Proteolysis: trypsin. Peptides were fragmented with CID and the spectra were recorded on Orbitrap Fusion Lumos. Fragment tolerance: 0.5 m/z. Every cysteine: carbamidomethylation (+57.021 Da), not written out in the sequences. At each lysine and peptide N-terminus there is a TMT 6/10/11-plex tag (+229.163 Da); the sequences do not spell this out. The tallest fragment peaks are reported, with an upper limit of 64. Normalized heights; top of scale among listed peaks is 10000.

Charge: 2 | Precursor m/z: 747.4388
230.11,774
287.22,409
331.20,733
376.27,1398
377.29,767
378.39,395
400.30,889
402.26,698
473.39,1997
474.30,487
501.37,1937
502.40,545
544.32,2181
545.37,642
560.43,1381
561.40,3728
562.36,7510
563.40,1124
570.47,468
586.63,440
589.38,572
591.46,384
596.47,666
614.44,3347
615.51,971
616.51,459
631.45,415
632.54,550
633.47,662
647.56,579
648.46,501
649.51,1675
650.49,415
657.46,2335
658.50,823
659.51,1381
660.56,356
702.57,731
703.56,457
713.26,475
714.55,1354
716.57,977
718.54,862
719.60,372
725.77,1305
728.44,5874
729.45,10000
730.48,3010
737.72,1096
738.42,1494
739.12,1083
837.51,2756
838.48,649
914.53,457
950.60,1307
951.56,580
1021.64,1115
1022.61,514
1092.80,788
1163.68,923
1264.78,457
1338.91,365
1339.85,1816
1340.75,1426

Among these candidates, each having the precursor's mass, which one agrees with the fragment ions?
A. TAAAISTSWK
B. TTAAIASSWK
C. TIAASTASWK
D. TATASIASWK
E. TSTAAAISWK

Candidate A, TAAAISTSWK. Count of matched b and y ions: 13 for A, 5 for B, 6 for C, 7 for D and 5 for E.

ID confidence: confident, 99%
Ions assigned: 331.20: b1, 376.27: y1, 402.26: b2, 473.39: b3, 474.30: b3+i, 544.32: b4, 562.36: y2, 563.40: y2+i, 631.45: y3-H2O, 649.51: y3, 650.49: y3+i, 657.46: b5, 658.50: b5+i, 738.42: parent-H2O(2+), 837.51: y5, 838.48: y5+i, 914.53: b8-H2O, 950.60: y6, 951.56: y6+i, 1021.64: y7, 1022.61: y7+i, 1092.80: y8, 1163.68: y9